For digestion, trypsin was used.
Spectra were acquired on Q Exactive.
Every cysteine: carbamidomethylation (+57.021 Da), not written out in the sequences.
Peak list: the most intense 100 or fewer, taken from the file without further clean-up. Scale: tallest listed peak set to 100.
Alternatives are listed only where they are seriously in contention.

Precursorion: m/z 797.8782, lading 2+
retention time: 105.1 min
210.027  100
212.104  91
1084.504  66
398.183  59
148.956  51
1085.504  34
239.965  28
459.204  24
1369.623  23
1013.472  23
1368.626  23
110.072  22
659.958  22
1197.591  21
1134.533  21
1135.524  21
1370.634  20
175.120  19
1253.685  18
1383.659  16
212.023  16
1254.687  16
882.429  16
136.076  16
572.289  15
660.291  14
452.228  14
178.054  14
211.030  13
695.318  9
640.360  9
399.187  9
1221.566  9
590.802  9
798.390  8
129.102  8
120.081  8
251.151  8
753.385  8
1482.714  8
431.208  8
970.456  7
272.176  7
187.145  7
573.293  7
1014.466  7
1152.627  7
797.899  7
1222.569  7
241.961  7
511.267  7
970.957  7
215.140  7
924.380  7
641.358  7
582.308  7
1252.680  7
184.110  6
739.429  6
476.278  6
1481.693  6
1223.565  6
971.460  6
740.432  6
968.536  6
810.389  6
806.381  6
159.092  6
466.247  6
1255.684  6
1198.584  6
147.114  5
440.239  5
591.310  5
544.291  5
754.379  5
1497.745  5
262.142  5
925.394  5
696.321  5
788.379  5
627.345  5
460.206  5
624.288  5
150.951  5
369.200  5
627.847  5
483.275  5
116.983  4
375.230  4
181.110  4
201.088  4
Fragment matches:
* 129.102 = y1-H2O
* 136.076 = Imm-Y
* 147.114 = y1
* 159.092 = Imm-W
* 184.110 = a2
* 212.104 = b2
* 262.142 = y2
* 375.230 = y3
* 398.183 = b3
* 399.187 = b3 M+1
* 476.278 = y4
* 483.275 = a4
* 511.267 = b4
* 582.308 = b5
* 753.385 = y6
* 882.429 = y7
* 1013.472 = y8
* 1014.466 = y8 M+1
* 1084.504 = y9
* 1085.504 = y9 M+1
* 1197.591 = y10
* 1198.584 = y10 M+1
* 1383.659 = y11
Match: PNWIAMEYNTIDK, 90%
Formula: C72H107N17O22S
Explained intensity: 35%